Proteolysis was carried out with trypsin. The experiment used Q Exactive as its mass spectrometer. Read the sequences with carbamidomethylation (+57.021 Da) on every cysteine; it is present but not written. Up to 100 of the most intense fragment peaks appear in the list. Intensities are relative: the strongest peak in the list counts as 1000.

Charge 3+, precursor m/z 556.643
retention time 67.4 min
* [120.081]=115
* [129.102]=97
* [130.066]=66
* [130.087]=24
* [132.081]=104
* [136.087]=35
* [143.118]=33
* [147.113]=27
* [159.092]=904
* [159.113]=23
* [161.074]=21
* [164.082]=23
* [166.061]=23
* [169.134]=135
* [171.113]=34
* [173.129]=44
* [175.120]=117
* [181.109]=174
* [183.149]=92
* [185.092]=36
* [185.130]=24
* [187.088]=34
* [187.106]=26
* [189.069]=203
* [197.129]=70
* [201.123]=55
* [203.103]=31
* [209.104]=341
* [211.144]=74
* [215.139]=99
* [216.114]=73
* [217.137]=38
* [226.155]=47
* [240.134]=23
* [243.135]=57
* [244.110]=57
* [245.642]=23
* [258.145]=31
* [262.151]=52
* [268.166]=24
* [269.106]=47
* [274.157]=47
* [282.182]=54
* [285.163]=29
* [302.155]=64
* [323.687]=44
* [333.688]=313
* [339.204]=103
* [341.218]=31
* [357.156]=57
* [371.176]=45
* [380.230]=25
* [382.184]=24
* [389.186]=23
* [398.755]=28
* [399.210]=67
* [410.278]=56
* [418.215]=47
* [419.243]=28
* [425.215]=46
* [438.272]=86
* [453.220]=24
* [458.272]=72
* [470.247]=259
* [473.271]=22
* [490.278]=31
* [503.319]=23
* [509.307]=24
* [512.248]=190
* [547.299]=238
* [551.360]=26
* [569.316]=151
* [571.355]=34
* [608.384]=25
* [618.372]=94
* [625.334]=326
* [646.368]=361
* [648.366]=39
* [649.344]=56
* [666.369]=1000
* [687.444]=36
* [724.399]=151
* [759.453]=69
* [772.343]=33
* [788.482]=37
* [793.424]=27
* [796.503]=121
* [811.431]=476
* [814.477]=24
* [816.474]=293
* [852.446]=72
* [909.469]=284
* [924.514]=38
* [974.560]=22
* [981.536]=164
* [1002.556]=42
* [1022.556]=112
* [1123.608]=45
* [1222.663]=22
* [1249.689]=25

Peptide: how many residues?
Its length is 16 residues.

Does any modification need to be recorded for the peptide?
Modifications to report: none.

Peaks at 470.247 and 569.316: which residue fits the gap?
Observed difference: 99.069. Matching residue: valine (V). Residue mass: 99.068.

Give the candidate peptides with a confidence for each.
HAPLAGVIGWPVAHSR (0.99)

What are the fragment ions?
int. IG-CO at 143.118, imm W at 159.092, int. PV-CO at 169.134, int. IG at 171.113, y1 at 175.120, a2 at 181.109, int. PL-CO at 183.149, int. LA at 185.130, int. PV at 197.129, b2 at 209.104, int. PL at 211.144, int. GW-CO at 216.114, int. GW at 244.110, b5 2+ at 245.642, y2 at 262.151, int. PVA at 268.166, b6 2+ at 274.157, int. APL at 282.182, y5 2+ at 285.163, b7 2+ at 323.687, y6 2+ at 333.688, int. PLAG at 339.204, int. LAGV at 341.218, b8 2+ at 380.230, y3-NH3 at 382.184, y3 at 399.210, y7-NH3 2+ at 418.215, b4 at 419.243, int. PLAGV at 438.272, y4-NH3 at 453.220, y4 at 470.247, b5 at 490.278, b6 at 547.299, int. PLAGVI at 551.360, y5 at 569.316, a7 at 618.372, b7 at 646.368, y6-NH3 at 649.344, y6 at 666.369, b8 at 759.453, a9 at 788.482, b9 at 816.474, y7 at 852.446, y8 at 909.469, a10 at 974.560, b10 at 1002.556, y9 at 1022.556, y12 at 1249.689

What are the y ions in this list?
y1, y2, y3, y4, y5, y6, y7, y8, y9 and y12.